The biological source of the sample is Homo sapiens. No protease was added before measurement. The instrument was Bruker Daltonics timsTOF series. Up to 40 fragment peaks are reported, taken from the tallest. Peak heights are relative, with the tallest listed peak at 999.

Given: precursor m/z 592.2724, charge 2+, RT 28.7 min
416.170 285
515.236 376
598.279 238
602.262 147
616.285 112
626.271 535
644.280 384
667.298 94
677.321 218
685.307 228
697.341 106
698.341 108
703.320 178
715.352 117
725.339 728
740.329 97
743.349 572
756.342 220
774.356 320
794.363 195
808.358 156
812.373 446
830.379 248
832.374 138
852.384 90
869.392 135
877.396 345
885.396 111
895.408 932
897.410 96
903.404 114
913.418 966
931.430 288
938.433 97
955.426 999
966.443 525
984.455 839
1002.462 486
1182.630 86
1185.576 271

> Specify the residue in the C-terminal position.
Y, that is, tyrosine.

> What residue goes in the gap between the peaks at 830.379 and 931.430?
Observed difference: 101.051. Matching residue: threonine (T). Residue mass: 101.048.

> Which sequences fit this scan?
EVFMHVSTAY
Assignment confidence: 99%

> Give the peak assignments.
416.170 FMH internal, 515.236 VFMH internal, 616.285 a5+, 626.271 b5-H2O+, 644.280 b5+, 677.321 y6+, 715.352 a6+, 725.339 b6-H2O+, 743.349 b6+, 808.358 y7+, 812.373 b7-H2O+, 830.379 b7+, 913.418 b8-H2O+, 931.430 b8+, 955.426 y8+, 984.455 b9-H2O+, 1002.462 b9+